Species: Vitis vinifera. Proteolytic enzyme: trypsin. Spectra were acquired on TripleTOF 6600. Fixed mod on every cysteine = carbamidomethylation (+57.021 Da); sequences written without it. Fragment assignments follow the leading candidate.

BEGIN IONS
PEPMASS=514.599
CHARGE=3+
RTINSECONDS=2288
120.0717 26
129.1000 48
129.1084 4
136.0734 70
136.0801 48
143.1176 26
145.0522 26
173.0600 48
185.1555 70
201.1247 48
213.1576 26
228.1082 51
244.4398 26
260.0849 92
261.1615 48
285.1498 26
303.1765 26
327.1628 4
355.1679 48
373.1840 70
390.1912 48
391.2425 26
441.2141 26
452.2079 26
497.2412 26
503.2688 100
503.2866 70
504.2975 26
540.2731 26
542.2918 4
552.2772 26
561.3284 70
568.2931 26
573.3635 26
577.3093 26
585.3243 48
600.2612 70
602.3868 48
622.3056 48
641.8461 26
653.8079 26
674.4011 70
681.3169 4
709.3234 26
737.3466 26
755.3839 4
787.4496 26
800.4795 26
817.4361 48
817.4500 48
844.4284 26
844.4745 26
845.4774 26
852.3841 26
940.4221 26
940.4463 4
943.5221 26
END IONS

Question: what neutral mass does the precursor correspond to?
Evaluating 3 × (m/z − 1.00728) gives 1540.775 Da.

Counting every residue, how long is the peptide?
It has 15 residues.

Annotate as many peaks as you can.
[(261.1615, "y2 +NK"), (390.1912, "y3 +E"), (503.2866, "y4 +I"), (602.3868, "y5 +V"), (787.4496, "y7 +NA"), (844.4745, "y8 +G"), (943.5221, "y9 +V"), (585.3243, "y11++ +PE"), (641.8461, "y12++ +L"), (173.0600, "b2 +DG"), (260.0849, "b3 +S"), (373.1840, "b4 +L"), (755.3839, "b8"), (940.4463, "b10 +NA"), (129.1084, "y1-H2O"), (355.1679, "b4-H2O"), (452.2079, "b5-H2O"), (737.3466, "b8-H2O"), (852.3841, "b9-NH3"), (497.2412, "int PEVGN"), (568.2931, "int PEVGNA"), (504.2975, "y4 isotope"), (845.4774, "y8 isotope")]

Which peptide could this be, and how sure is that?
1. DGSLPEVGNAVIENK - 0.99

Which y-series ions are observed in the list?
y2, y3, y4, y5, y7, y8, y9, y11 and y12.

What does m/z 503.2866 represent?
mz=503.2866; ion=y4; description=the last 4 residues (IENK), charge 1+

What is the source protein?
Chalcone--flavanone isomerase 1 (CHI1, P51117), residues 169 to 183; it is shared, with other genes numbering 4.

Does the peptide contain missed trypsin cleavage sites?
None present.